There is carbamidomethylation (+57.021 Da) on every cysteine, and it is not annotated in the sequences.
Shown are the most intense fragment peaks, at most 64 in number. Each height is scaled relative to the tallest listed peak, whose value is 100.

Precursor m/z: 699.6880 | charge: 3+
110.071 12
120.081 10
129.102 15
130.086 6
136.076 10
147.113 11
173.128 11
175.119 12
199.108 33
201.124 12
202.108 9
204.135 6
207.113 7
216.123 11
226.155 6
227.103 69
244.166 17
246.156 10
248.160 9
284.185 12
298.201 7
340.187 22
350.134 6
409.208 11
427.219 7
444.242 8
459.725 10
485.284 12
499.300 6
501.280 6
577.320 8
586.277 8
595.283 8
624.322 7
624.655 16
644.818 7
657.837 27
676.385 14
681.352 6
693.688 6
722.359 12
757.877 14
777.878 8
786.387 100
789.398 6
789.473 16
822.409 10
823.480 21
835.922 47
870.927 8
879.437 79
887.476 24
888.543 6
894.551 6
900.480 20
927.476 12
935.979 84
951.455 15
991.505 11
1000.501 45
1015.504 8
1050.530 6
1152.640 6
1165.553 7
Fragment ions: 175.119 y1, 657.837 y12++, 722.359 y13++, 757.877 y14++, 786.387 y15++, 835.922 y16++, 879.437 y17++, 935.979 y18++, 624.322 y18+++, 1000.501 y19++, 227.103 b2, 340.187 b3, 427.219 b4, 789.398 y7-NH3, 777.878 y15-NH3++, 870.927 y17-NH3++, 409.208 b4-H2O, 199.108 a2, 693.688 prec-H2O+++, 173.128 LS-CO internal, 201.124 LS internal, 110.071 imm H, 120.081 imm F
Suggested sequence: PELSVGAEHQAATFSGRPSR
Estimated probability: 90%
Not ruled out: nothing close
Calculated monoisotopic mass: 2096.0399 Da | Precursor error: +1.1 ppm | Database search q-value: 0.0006 | Source protein: BLOC-1-related complex subunit 6 (Borcs6, Q9D6W8) | Residues: 12-31 | Protein's organism: Mus musculus | Order not shown by the fragments: H9-S19

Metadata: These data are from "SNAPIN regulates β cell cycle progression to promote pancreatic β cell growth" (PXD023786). The analysed material came from Mus musculus. Protein cleavage by trypsin. Fragmentation by HCD; spectra measured on Orbitrap Fusion Lumos.